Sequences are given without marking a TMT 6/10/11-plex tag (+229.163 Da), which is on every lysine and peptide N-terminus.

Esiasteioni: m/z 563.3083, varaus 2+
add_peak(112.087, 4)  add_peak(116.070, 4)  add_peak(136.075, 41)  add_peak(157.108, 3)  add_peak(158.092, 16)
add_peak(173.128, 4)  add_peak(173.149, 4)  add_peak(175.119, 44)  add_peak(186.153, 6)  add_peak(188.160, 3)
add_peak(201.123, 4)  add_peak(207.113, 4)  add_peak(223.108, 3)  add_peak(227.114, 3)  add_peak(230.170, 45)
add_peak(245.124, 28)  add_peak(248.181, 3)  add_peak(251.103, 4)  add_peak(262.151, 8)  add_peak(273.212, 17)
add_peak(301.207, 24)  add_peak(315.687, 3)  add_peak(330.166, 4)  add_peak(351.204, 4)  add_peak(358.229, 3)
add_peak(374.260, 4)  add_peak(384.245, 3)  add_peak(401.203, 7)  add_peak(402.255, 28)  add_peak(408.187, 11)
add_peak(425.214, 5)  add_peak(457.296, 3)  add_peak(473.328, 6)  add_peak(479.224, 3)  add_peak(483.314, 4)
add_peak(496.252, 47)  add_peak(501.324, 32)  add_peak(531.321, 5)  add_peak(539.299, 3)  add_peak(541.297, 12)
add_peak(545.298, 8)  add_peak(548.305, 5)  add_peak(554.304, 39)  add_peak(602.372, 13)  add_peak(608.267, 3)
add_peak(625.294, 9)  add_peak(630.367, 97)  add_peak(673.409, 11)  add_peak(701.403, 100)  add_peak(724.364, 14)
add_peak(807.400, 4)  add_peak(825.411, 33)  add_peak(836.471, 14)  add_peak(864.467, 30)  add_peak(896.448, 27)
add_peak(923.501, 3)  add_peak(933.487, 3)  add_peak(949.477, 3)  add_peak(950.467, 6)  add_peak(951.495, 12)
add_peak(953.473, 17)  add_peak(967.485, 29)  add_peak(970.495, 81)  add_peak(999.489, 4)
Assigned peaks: {"175.119": "y1+ +R", "262.151": "y2+ +S", "425.214": "y3+ +Y", "496.252": "y4+ +A", "625.294": "y5+ +E", "724.364": "y6+ +V", "825.411": "y7+ +T", "301.207": "b1+ +A", "402.255": "b2+ +T", "501.324": "b3+ +V", "630.367": "b4+ +E", "701.403": "b5+ +A", "864.467": "b6+ +Y", "951.495": "b7+ +S", "157.108": "y1-H2O+", "158.092": "y1-NH3+", "245.124": "y2-NH3+", "408.187": "y3-NH3+", "479.224": "y4-NH3+", "608.267": "y5-NH3+", "807.400": "y7-H2O+", "384.245": "b2-H2O+", "483.314": "b3-H2O+", "933.487": "b7-H2O+", "273.212": "a1+", "374.260": "a2+", "473.328": "a3+", "602.372": "a4+", "673.409": "a5+", "836.471": "a6+", "923.501": "a7+", "554.304": "precursor-H2O++", "173.128": "internal TV-CO", "201.123": "internal TV", "223.108": "internal YS-CO", "251.103": "internal YS", "330.166": "internal TVE", "401.203": "internal TVEA", "112.087": "imm R-NH3", "136.075": "imm Y", "230.170": "cleaved tag"}
Match: ATVEAYSR
Assignment confidence: 0.99
Modified residues: only the fixed ones | Molecular formula: C46[13C]4H81N12[15N]O16 | Mass error: -0.7 ppm | Intensity explained: 77% | Cleavages seen: 7 of 7 | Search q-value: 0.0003 | Neutral mass: 1124.602 Da | Order not shown by the fragments: none

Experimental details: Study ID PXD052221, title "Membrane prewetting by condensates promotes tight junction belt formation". Taxon: Canis lupus familiaris. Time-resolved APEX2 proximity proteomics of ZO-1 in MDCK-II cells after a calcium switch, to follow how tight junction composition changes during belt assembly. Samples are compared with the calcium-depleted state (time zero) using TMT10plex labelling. Enzyme used for proteolysis: trypsin. Measured on Orbitrap Fusion Lumos.